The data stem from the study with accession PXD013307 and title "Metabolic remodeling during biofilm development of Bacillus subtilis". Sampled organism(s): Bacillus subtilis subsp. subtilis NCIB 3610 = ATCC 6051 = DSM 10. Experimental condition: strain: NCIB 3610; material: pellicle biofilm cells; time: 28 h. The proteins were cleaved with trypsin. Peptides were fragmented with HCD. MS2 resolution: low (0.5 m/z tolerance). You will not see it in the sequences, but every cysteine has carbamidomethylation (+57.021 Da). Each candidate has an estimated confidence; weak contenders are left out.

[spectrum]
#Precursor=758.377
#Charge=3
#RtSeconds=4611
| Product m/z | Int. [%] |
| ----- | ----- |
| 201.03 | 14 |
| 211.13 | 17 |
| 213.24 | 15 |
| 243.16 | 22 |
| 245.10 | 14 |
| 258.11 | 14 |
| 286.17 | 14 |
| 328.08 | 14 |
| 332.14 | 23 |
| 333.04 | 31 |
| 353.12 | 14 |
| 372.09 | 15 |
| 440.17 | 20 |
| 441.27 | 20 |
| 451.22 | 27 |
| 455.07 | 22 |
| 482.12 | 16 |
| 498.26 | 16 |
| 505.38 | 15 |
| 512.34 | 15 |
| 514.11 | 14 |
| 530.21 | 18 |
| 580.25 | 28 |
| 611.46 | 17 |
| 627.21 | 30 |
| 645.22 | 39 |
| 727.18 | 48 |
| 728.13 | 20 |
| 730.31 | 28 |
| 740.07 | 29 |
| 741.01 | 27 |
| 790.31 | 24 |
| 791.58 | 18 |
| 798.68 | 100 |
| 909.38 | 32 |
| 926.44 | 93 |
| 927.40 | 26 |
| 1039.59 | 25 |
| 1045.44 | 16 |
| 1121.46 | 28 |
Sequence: NAFSQELTDDLIQAFEYIR
Confidence in the match: firm
Mods: none
Calculated monoisotopic mass: 2272.1012 Da
Share of listed intensity explained: 46%
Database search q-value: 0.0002
Protein: Bacillaene synthase decarboxylase PksI (pksI, P40802)
Order not fixed by the main ion series: N1-F3, S4-E6, T8-D10, Q13-A14, Y17-R19
Peak identities: [(333.04, "b3"), (451.22, "y3"), (530.21, "b5-H2O"), (580.25, "y4"), (727.18, "y5"), (728.13, "y5 isotope"), (790.31, "b7"), (798.68, "y13^2+"), (909.38, "y7-NH3"), (926.44, "y7"), (1039.59, "y8"), (1121.46, "b10")]